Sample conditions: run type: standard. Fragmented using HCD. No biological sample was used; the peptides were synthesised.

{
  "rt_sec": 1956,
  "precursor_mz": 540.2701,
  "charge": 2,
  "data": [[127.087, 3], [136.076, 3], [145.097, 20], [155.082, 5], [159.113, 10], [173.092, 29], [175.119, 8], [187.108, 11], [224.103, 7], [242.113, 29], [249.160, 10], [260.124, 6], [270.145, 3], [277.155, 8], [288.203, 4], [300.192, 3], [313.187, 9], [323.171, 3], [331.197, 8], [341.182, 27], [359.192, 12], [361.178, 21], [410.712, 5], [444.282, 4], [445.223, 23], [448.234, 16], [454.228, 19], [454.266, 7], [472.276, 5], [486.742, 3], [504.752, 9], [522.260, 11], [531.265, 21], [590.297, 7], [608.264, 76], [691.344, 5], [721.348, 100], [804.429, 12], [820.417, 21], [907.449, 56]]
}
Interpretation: ATSVLC[Carbamidomethyl]C[Carbamidomethyl]LR (0.99)
Chemical formula: C43H78N14O14S2 | Theoretical neutral mass: 1078.5263 Da | Error: -0.6 ppm | Explained intensity: 87% | Bond coverage: 8 of 8 | Order not shown by the fragments: none
Interpreted peaks: {"721.348": "y5", "608.264": "y4", "907.449": "y7", "173.092": "b2", "242.113": "b3-H2O", "341.182": "b4-H2O", "445.223": "y7-H2O++", "531.265": "precursor-H2O++", "361.178": "y5++", "820.417": "y6", "145.097": "a2", "454.228": "y7++", "448.234": "y3", "359.192": "b4", "187.108": "internal SV", "159.113": "internal SV-CO", "504.752": "y8++", "331.197": "a4", "175.119": "y1", "454.266": "b5-H2O", "260.124": "b3", "472.276": "b5", "410.712": "y6++", "155.082": "b2-H2O", "444.282": "a5", "288.203": "y2", "300.192": "internal SVL"}